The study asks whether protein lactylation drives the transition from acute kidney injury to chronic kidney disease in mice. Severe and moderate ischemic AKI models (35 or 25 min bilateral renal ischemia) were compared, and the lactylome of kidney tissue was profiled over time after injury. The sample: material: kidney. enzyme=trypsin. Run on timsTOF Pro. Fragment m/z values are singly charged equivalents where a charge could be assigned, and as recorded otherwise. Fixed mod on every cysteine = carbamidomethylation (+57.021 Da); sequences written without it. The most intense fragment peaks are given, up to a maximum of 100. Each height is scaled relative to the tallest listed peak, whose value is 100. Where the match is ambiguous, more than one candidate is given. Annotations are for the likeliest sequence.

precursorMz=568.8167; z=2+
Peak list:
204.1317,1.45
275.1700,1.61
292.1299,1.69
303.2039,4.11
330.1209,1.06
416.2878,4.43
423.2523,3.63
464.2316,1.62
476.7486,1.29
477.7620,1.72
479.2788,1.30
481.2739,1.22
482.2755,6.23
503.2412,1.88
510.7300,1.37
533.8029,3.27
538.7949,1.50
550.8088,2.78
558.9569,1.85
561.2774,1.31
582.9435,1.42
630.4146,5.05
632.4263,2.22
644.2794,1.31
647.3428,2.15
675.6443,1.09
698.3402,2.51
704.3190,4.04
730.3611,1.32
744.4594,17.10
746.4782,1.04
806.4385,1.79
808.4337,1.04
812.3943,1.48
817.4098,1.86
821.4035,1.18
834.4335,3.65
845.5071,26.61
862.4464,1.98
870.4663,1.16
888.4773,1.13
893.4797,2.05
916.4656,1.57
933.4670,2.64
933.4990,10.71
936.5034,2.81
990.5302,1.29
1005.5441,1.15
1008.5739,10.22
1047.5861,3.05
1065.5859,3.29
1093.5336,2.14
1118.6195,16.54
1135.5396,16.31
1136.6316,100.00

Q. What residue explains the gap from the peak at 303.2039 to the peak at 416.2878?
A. The difference is 113.0839, which corresponds to leucine or isoleucine (L/I), residue mass 113.0841.

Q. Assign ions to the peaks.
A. 1136.6316: prec, 845.5071: y7, 744.4594: y6, 933.4990: b8, 1008.5739: y8, 630.4146: y5, 416.2878: y4, 303.2039: y3, 704.3190: b6-NH3, 834.4335: b7, 423.2523: y7^2+, 1065.5859: y9, 1047.5861: y9-H2O, 817.4098: b7-NH3, 806.4385: a7, 292.1299: b3, 916.4656: b8-NH3, 204.1317: y2, 990.5302: b9

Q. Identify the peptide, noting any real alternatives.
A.
* AGYTNK(hib)IVGK, high